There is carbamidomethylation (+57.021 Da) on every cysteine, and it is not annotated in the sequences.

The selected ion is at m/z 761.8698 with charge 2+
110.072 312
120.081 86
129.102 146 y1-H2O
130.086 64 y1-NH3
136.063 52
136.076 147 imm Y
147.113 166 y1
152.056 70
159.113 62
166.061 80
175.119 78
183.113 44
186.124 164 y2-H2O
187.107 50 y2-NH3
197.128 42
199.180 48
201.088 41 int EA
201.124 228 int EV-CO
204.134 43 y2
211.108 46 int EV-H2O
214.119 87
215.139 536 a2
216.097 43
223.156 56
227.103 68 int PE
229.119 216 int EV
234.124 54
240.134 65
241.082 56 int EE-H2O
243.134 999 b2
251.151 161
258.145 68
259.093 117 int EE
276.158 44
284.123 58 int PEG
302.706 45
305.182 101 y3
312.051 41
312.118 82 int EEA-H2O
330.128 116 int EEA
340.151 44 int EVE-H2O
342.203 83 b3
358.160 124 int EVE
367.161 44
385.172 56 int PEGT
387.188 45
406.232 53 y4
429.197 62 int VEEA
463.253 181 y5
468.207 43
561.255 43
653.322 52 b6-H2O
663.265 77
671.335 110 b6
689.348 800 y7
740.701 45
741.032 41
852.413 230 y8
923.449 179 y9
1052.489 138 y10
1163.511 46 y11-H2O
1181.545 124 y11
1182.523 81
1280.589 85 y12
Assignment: IEVEEAYPEGTTGK (99%)
Molecular formula: C66H103N15O26
Monoisotopic mass: 1521.7199 Da
Precursor error: +3.4 ppm
Intensity explained: 75%
Cleavages seen: 11 of 13
Source protein: Acyl-coenzyme A thioesterase 1-like (CELE_K05B2.4, Q9GYN3)
Location: 133-146
Taxon: Caenorhabditis elegans
Measured neutral mass: 1521.725 Da

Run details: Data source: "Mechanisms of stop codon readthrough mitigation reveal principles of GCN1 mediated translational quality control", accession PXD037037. Organisms in this study: Caenorhabditis elegans and Homo sapiens. The sample was digested using trypsin. These are HCD spectra acquired on Q Exactive HF.